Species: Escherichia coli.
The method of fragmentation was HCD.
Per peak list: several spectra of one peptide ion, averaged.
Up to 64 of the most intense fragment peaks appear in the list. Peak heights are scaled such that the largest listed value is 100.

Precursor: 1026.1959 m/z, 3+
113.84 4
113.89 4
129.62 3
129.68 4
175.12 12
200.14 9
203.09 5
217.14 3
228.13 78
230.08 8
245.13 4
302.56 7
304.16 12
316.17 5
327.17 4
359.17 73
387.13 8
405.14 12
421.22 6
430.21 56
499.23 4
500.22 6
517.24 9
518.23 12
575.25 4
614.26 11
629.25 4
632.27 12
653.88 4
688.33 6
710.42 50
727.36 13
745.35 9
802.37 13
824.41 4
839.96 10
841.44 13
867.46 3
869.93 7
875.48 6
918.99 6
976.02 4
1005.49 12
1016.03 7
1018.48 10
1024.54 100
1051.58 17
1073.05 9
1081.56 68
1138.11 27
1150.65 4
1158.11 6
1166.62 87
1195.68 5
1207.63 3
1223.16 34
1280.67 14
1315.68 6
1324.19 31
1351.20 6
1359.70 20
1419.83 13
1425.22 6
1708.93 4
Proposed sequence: [Carbamyl]-AIMASDLGLNPNSAGSDIRVPLPPLTEER
Certainty: almost certain, 99%
Mods: carbamylation on the N-terminus
Molecular formula: C131H218N38O45S
Calculated mass: 3075.5659 Da
Cleavages seen: 20 of 28
Species: Escherichia coli
Fragment ions: 175.12 = y1 | 200.14 = a2 | 203.09 = internal MA | 217.14 = internal IM-CO | 228.13 = b2 | 245.13 = internal IM | 304.16 = y2 | 316.17 = internal IMA | 359.17 = b3 | 405.14 = internal MASD | 421.22 = y7++ | 430.21 = b4 | 499.23 = b5-H2O | 517.24 = b5 | 614.26 = b6-H2O | 632.27 = b6 | 653.88 = y11++ | 710.42 = y12++ | 745.35 = b7 | 802.37 = b8 | 824.41 = y7-NH3 | 839.96 = y15++ | 841.44 = y7 | 875.48 = y16++ | 918.99 = y17++ | 976.02 = y18++ | 1016.03 = y19-NH3++ | 1024.54 = y19++ | 1051.58 = y9 | 1073.05 = y20-NH3++ | 1081.56 = y20++ | 1138.11 = y21++ | 1150.65 = y10 | 1166.62 = y22++ | 1223.16 = y23++ | 1280.67 = y24++ | 1315.68 = y25-NH3++ | 1324.19 = y25++ | 1351.20 = y26-NH3++ | 1359.70 = y26++ | 1419.83 = y12 | 1425.22 = y27++